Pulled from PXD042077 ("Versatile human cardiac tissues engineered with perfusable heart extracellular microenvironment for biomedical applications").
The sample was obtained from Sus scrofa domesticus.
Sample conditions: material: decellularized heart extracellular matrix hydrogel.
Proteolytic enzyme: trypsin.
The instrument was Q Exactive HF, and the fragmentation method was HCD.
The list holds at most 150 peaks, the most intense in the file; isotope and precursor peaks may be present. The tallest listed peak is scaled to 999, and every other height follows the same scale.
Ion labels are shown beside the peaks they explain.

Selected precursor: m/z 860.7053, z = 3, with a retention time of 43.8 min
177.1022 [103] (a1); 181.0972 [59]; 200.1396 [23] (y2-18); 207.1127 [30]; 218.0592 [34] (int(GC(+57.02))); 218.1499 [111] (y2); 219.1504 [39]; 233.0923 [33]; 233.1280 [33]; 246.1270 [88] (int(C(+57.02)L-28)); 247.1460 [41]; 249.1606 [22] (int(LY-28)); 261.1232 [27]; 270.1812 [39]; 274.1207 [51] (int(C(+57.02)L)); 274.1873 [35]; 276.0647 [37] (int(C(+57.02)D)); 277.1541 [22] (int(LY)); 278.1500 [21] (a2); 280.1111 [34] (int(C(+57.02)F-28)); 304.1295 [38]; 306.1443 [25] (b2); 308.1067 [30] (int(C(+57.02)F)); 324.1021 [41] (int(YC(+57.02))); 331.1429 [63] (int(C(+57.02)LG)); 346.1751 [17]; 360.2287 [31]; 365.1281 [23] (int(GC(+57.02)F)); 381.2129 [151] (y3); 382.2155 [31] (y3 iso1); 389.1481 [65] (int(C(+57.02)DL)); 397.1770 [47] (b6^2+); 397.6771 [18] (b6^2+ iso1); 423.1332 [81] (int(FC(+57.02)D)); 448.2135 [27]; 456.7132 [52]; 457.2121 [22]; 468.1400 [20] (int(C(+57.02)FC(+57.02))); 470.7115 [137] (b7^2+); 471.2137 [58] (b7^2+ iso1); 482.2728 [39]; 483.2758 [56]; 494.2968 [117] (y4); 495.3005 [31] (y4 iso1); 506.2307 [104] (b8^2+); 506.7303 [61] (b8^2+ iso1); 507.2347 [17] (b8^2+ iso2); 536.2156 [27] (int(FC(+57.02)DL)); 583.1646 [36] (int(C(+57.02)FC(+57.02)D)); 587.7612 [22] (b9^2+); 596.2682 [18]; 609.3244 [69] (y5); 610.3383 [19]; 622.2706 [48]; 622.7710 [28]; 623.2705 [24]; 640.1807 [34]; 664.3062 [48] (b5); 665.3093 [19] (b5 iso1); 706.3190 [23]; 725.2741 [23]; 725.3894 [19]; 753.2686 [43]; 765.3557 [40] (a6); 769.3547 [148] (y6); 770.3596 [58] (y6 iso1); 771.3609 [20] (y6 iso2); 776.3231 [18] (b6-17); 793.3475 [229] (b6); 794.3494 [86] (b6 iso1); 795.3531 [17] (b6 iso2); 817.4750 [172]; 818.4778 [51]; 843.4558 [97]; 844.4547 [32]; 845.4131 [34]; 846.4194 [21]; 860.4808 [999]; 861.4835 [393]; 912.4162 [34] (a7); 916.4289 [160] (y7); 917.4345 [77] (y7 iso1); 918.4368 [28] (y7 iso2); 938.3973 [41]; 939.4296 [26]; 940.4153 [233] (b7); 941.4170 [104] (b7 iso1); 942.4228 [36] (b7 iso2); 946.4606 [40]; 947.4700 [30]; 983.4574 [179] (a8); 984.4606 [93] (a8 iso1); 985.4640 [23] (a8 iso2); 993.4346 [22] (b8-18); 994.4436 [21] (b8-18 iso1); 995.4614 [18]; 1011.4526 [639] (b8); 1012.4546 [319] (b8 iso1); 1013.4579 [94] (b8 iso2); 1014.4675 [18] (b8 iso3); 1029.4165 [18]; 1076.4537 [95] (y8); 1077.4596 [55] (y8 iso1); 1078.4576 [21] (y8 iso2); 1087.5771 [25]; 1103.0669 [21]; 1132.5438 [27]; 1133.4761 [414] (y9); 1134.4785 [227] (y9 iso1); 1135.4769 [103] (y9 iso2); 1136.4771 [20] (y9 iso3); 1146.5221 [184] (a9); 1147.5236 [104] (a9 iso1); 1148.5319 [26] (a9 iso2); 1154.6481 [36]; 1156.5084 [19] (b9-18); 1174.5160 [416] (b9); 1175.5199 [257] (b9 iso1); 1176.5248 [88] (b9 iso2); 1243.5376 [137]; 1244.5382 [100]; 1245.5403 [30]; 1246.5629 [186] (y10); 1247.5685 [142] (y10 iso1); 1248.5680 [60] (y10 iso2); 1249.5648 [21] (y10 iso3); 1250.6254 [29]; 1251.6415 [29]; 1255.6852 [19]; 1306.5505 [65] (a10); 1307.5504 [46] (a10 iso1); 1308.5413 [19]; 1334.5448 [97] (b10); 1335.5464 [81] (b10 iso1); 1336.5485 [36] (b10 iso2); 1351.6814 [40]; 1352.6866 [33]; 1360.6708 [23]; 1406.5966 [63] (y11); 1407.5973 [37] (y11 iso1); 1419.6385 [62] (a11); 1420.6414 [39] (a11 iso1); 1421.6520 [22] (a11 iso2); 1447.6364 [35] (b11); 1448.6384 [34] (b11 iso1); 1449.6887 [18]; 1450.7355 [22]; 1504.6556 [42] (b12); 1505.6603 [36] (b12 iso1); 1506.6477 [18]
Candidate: (+57.02)-FTSRDEFAYC(+57.02)LGC(+57.02)FC(+57.02)DLYAK (prob. 0.70)
Neutral mass: 2579.094 Da